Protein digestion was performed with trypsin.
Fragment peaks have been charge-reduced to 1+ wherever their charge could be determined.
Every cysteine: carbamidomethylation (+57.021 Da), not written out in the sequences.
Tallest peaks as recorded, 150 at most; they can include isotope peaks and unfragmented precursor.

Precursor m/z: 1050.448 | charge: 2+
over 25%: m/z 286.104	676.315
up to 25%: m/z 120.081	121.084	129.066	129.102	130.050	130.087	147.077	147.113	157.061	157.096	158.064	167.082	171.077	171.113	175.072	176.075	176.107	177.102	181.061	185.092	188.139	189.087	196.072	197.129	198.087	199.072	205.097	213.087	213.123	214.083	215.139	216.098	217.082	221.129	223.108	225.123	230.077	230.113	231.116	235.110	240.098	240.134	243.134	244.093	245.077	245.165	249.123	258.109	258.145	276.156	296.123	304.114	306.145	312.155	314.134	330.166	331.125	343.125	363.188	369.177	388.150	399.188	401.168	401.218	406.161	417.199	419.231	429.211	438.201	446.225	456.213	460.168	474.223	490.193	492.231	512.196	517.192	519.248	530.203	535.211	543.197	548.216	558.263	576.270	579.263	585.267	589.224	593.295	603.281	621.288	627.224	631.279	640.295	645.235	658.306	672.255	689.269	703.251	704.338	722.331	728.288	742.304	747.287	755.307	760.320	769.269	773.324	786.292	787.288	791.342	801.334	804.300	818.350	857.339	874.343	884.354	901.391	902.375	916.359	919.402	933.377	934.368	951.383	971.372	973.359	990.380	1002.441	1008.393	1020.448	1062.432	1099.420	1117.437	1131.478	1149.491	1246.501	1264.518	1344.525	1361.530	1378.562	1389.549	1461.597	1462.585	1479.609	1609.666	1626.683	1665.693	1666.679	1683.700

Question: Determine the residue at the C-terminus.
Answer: K, lysine.

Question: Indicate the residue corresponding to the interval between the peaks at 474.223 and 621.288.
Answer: Measured gap 147.065 versus residue mass 147.068: a match to phenylalanine (F).

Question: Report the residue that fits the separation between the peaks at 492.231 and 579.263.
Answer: That is a gap of 87.032, so it matches serine (S) (residue mass 87.032).

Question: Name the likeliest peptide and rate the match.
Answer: {"SSELGFTNDETQDPSESEK": "99%"}

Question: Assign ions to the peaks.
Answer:
- y6, 676.315
- b3-18, 286.104
- b3, 304.114
- y3, 363.188
- y7, 791.342
- imm(F), 120.081
- y9, 1020.448
- b2-18, 157.061
- y13, 1479.609
- y6-18, 658.306
- b2, 175.072
- y12, 1378.562
- y11, 1264.518
- y1, 147.113
- y10, 1149.491
- b5, 474.223
- y15, 1683.700
- y5, 579.263
- SE-18 internal, 199.072
- y4, 492.231
- SE internal, 217.082
- y8-17, 902.375
- b5-18, 456.213
- PSESE internal, 530.203
- y8, 919.402
- y2-18, 258.145
- y1-18, 129.102
- y1-17, 130.087
- a2, 147.077
- PSE internal, 314.134
- GF-28 internal, 177.102
- EL internal, 243.134
- PSES internal, 401.168
- PSE-18 internal, 296.123
- y10-18, 1131.478
- GFT internal, 306.145
- y2, 276.156
- GF internal, 205.097
- y14, 1626.683
- b4-18, 399.188
- FT internal, 249.123
- EL-18 internal, 225.123
- TNDE internal, 460.168
- b4, 417.199
- EL-28 internal, 215.139
- TND internal, 331.125
- SEL internal, 330.166
- b6-18, 603.281
- a5, 446.225
- SEL-18 internal, 312.155
- PS internal, 185.092
- TN internal, 216.098
- y13-17, 1462.585
- y12-17, 1361.530
- y15-17, 1666.679
- y11-18, 1246.501
- LGFT internal, 419.231
- ND internal, 230.077
- b6, 621.288
- LG internal, 171.113
- a6, 593.295
- SE-28 internal, 189.087
- FT-28 internal, 221.129
- y8-18, 901.391
- b2-18 iso1, 158.064
- PS-18 internal, 167.082
- y13-18, 1461.597
- imm(F) iso1, 121.084
- DP internal, 213.087
- DE internal, 245.077
- FT-18 internal, 231.116
- QD internal, 244.093
- b7, 722.331
- y9-18, 1002.441
- PS-28 internal, 157.096
- TN-18 internal, 198.087
- y14-17, 1609.666
- y15-18, 1665.693
- TQ internal, 230.113
- b10-18, 1062.432
- b2 iso1, 176.075

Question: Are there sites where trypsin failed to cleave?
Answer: Zero missed sites.